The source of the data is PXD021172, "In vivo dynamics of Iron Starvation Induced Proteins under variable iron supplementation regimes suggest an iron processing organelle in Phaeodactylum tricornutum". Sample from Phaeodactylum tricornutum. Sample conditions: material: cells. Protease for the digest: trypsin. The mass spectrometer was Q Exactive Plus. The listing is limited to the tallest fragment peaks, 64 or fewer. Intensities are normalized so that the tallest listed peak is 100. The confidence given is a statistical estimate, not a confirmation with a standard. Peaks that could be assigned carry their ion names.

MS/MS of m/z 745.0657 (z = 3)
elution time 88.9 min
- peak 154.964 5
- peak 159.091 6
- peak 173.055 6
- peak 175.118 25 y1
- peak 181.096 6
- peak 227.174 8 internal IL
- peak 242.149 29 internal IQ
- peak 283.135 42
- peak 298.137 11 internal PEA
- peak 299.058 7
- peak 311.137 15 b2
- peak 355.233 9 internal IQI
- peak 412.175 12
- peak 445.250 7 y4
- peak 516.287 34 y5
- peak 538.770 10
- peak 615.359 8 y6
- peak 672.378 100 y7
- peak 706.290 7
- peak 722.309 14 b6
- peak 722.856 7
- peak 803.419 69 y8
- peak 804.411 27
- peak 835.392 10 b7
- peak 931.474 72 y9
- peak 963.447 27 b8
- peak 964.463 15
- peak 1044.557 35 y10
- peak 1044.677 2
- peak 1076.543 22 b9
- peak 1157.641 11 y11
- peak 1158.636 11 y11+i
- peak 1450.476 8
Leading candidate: YFNPEAIQILIQMGVANGVR
Confidence: confident
Formula: C101H161N27O28S; Calculated mass: 2232.1725 Da; Intensity explained: 76%; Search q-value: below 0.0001; Observed mass: 2232.175 Da